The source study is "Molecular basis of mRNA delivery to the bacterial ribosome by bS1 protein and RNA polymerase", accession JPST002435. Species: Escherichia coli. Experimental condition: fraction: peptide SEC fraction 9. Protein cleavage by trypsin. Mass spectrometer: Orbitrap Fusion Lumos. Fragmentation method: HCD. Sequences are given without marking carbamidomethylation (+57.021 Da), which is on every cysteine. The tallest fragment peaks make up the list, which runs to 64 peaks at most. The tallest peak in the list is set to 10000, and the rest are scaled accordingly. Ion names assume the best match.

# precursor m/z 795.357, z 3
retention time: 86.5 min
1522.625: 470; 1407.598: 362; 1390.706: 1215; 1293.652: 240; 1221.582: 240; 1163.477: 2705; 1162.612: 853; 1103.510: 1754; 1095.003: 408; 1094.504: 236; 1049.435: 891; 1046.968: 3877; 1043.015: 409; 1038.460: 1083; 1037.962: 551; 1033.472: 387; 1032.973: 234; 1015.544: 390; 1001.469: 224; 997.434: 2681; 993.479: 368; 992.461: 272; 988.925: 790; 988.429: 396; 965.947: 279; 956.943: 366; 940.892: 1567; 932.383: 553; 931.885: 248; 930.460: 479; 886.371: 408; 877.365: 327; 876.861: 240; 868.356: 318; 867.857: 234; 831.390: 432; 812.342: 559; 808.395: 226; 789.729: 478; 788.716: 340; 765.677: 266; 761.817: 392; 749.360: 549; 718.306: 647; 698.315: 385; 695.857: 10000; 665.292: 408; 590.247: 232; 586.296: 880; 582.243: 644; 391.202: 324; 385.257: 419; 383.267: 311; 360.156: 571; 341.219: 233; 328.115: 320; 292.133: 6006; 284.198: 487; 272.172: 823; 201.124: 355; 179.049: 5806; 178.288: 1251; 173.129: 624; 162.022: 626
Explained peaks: 179.05 [y1] | 292.13 [y2] | 391.20 [y3] | 1221.58 [y10] | 886.37 [b8] | 1049.44 [b9] | 1163.48 [b10] | 582.24 [b10^2] | 1407.60 [b12] | 1522.63 [b13] | 761.82 [b13^2] | 812.34 [b14^2] | 876.86 [b15^2] | 940.89 [b16^2] | 997.43 [b17^2] | 1046.97 [b18^2] | 1103.51 [b19^2] | 868.36 [b8-18] | 867.86 [b15-18^2] | 931.89 [b16-18^2] | 932.38 [b16-17^2] | 988.43 [b17-18^2] | 988.93 [b17-17^2] | 1037.96 [b18-18^2] | 1038.46 [b18-17^2] | 1094.50 [b19-18^2] | 1095.00 [b19-17^2] | 341.22 [internal QLV] | 360.16 [internal PFD] | 590.25 [internal PFDTE] | 718.31 [internal PFDTEQ] | 877.37 [b15^2+i]
Suggested sequence: YAEAQHDAYNPFDTEQLVIC
Estimated probability: 99%
Calculated monoisotopic mass: 2383.0427 Da; Protein match: RNA polymerase-associated protein RapA (rapA, P60241); Measured neutral mass: 2383.049 Da